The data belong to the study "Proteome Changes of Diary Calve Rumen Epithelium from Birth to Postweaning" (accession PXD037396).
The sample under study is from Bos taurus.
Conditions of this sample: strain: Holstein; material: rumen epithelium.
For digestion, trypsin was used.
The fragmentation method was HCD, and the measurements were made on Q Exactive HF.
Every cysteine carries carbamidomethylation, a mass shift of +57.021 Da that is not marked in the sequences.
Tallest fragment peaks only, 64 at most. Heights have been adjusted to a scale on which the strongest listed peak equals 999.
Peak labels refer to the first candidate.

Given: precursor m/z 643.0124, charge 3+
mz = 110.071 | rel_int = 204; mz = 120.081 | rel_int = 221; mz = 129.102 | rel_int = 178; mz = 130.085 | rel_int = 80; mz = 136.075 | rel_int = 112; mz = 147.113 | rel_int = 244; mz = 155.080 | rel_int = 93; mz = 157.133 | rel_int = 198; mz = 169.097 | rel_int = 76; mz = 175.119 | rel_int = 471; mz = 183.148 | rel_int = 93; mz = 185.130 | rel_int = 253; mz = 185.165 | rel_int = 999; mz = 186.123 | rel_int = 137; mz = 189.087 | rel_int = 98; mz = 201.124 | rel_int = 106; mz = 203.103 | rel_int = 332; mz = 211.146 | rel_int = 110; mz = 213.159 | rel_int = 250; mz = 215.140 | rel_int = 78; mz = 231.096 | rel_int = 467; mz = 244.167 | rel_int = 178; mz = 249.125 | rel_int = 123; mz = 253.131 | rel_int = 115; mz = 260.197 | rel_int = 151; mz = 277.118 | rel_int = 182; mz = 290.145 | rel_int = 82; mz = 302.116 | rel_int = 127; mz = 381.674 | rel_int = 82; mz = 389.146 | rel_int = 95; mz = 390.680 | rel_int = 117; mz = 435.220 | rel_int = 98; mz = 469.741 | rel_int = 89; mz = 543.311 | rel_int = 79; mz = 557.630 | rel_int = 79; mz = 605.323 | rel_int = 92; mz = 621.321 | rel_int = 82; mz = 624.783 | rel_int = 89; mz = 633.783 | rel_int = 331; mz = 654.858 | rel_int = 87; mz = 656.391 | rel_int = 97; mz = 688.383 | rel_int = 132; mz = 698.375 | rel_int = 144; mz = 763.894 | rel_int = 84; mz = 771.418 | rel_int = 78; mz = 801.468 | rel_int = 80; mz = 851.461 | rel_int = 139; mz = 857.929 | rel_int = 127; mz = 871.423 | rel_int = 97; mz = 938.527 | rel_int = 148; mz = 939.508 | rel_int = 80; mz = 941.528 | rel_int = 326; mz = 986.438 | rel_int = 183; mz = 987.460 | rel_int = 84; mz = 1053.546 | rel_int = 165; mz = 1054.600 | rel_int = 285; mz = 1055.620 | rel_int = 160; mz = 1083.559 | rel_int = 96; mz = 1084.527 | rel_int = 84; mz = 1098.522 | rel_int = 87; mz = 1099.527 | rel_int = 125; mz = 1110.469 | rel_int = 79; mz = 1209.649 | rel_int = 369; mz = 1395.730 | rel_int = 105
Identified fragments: y(1)+ 147.113 | y(2)+ 260.197 | y(6)+ 688.383 | y(7)+ 801.468 | y(8)+ 938.527 | y(9)+ 1053.546 | y(11)+ 1209.649 | y(11)++ 605.323 | y(12)++ 654.858 | y(13)+ 1395.730 | y(13)++ 698.375 | y(14)++ 763.894 | y(16)++ 857.929 | b(2)+ 213.159 | y(1)-H2O+ 129.102 | y(1)-NH3+ 130.085 | a(2)+ 185.165 | imm H 110.071
Matches:
1) VISTMSVGVDHLALDEIK, almost certain, 99%
Calculated mass: 1926.0132 Da; Error: +1.1 ppm; Explained intensity: 35%; Source protein: Glyoxylate reductase/hydroxypyruvate reductase (GRHPR, F1MB84); Protein positions: 77-94; Measured neutral mass: 1926.015 Da; Stretches of unproven order: V1-I2, S3-T4, G8-V9, A13-E16